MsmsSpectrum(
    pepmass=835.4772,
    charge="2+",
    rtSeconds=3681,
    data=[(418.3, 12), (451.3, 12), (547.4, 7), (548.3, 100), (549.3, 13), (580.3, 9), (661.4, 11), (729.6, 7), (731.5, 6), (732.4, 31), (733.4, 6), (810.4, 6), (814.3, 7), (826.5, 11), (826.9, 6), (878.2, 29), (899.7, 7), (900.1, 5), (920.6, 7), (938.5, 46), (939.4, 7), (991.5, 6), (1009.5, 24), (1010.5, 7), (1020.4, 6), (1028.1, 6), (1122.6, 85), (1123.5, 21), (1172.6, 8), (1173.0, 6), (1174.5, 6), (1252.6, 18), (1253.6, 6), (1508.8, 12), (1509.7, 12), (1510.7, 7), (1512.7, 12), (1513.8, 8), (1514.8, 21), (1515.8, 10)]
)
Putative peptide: (tmtpro)-ITC(cam)SGDALPK(tmtpro) (99%)
Modifications: a TMTpro tag on the N-terminus, carbamidomethylation on C3 and a TMTpro tag on K10
Molecular formula: C60[13C]14H126N14[15N]4O22S
Theoretical neutral mass: 1668.9366 Da
Precursor error: +2.0 ppm
Matched intensity: 65%
Backbone bonds with an ion: 5 of 9
Ion assignments: 548.3: y2; 1122.6: b8; 938.5: b6; 732.4: y4; 1009.5: b7; 1123.5: b8 isotope; 1252.6: y9; 549.3: y2 isotope; 418.3: b1; 451.3: y1; 661.4: y3 or b3-H2O; 826.5: precursor-H2O 2+; 1010.5: b7 isotope; 939.4: b6 isotope; 1253.6: y9 isotope; 733.4: y4 isotope

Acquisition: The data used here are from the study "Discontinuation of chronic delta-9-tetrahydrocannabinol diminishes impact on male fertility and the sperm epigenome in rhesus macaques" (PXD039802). Taxonomy: Macaca mulatta. Sample conditions: run type: fraction series; material: seminal fluid; mixed conditions: pre-THC, moderate THC, heavy THC and post-discontinuation samples plus pooled reference. Protease: trypsin. Instrument of acquisition: Orbitrap Fusion. The fragment scans are low resolution (about ±0.5 m/z).